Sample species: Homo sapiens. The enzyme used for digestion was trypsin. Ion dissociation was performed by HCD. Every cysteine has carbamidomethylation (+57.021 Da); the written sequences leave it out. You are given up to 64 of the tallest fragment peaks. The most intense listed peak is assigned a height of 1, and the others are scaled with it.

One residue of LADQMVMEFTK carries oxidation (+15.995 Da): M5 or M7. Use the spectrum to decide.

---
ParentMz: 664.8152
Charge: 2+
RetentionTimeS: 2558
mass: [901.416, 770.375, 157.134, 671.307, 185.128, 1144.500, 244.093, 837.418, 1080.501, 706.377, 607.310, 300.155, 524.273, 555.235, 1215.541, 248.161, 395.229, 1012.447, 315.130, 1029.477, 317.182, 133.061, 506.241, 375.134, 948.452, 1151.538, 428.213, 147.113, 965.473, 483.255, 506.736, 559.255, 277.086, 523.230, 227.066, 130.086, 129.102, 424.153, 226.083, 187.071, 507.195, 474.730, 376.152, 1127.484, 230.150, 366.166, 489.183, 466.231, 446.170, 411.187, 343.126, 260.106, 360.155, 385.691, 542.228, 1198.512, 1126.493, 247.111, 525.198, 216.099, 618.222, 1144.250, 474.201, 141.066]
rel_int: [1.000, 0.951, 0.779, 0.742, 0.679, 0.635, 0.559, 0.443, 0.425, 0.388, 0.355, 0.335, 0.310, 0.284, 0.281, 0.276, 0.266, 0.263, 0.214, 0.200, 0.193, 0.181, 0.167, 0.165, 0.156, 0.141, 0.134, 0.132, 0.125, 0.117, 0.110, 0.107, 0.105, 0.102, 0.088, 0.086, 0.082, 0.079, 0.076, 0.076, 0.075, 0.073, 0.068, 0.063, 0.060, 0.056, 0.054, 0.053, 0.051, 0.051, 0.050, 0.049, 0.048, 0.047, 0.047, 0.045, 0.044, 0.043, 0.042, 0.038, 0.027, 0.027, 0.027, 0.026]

The site is M7: LADQMVM[Oxidation]EFTK. Evidence: b5 at 559.255, y5 at 671.307 and y6 at 770.375. Fits M7. Does not fit M5.

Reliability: confident, 99%
Annotation: 129.102 y1-H2O, 130.086 y1-NH3, 147.113 y1, 157.134 a2, 185.128 b2, 187.071 int(AD), 216.099 int(DQ-CO), 230.150 y2-H2O, 244.093 int(DQ), 247.111 int(VM[Oxidation]), 248.161 y2, 260.106 int(QM), 277.086 int(M[Oxidation]E), 300.155 b3, 315.130 int(ADQ), 375.134 int(DQM), 376.152 int(VM[Oxidation]E), 385.691 y6++, 395.229 y3, 411.187 b4-NH3, 424.153 int(M[Oxidation]EF), 428.213 b4, 446.170 int(ADQM), 474.201 int(DQMV), 506.241 y8-H2O++, 507.195 int(MVM[Oxidation]E), 524.273 y4, 525.198 int(M[Oxidation]EFT), 542.228 b5-NH3, 559.255 b5, 607.310 y5-CH4SO, 671.307 y5, 706.377 y6-CH4SO, 770.375 y6, 837.418 y7-CH4SO, 901.416 y7, 965.473 y8-CH4SO, 1012.447 y8-NH3, 1029.477 y8, 1080.501 y9-CH4SO, 1126.493 y9-H2O, 1127.484 y9-NH3, 1144.500 y9, 1151.538 y10-CH4SO, 1198.512 y10-NH3, 1215.541 y10